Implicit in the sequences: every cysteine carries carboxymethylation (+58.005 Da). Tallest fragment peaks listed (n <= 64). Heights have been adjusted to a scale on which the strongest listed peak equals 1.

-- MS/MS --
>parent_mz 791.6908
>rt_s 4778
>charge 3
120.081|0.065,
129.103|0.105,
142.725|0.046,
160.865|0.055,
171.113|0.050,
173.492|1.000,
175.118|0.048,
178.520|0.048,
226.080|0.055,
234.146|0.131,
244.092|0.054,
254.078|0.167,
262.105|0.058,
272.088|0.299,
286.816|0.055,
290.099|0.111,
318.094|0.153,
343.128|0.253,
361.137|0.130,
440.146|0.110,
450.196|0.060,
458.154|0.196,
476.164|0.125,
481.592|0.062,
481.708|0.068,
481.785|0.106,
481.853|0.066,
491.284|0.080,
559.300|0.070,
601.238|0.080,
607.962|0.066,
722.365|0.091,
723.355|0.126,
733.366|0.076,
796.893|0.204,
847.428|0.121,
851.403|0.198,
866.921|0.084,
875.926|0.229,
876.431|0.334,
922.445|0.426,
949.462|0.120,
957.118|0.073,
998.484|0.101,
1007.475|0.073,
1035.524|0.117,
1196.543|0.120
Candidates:
1. [Formyl]-SSSADFGTFNTSQSHQTASAVSK (confidence 30%)
2. other (confidence 70%)
Observed mass: 2372.051 Da
Assignments: 120.081 (immonium F); 129.103 (y1-H2O); 234.146 (y2); 262.105 (a3); 272.088 (b3-H2O); 290.099 (b3); 343.128 (b4-H2O); 361.137 (b4); 458.154 (b5-H2O); 476.164 (b5); 491.284 (y5); 723.355 (y14²⁺); 796.893 (y15²⁺); 866.921 (y17-H2O²⁺); 875.926 (y17²⁺); 876.431 (y17²⁺+i); 949.462 (y18²⁺); 998.484 (y10-NH3)

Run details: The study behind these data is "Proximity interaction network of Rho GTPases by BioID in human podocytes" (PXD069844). Sample source (organism): Homo sapiens. The digesting enzyme was trypsin. Spectra were acquired on Orbitrap Fusion.